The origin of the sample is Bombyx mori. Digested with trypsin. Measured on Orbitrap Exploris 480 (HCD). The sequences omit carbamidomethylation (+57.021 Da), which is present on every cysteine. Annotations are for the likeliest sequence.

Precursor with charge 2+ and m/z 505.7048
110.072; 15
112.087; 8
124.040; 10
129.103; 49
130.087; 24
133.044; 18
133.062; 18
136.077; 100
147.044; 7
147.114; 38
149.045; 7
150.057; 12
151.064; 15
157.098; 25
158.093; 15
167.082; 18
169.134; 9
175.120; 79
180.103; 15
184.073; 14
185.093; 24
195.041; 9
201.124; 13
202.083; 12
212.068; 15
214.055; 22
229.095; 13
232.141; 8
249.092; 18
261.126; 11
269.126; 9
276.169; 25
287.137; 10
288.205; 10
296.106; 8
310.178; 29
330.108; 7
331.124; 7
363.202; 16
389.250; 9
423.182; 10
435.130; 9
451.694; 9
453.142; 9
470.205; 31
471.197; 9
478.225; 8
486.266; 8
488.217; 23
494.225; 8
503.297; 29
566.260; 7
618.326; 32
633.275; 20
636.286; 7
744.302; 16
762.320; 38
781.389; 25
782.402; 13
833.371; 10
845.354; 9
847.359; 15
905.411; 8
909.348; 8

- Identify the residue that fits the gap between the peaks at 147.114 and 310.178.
  Gap of 163.064 observed, consistent with residue mass 163.063 for tyrosine (Y).

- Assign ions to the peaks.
    129.103 y1-H2O
  130.087 y1-NH3
  133.044 C(cam) immonium
  136.077 Y immonium
  147.114 y1
  185.093 b2-CH4SO
  249.092 b2
  310.178 y2
  633.275 y4
  744.302 y5-H2O
  762.320 y5
  845.354 y6-CH4SO
  909.348 y6

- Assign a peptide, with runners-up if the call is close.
  TM[+15.9949]EYCYK (confidence 99%)

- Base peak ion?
  Ion Y immonium is the peak at m/z 136.077: the immonium ion of tyrosine.

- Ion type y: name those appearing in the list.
  y1, y2, y4, y5 and y6.

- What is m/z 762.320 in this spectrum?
  The peak at m/z 762.320 belongs to y5, i.e. the last 5 residues (EYCYK), charge 1+.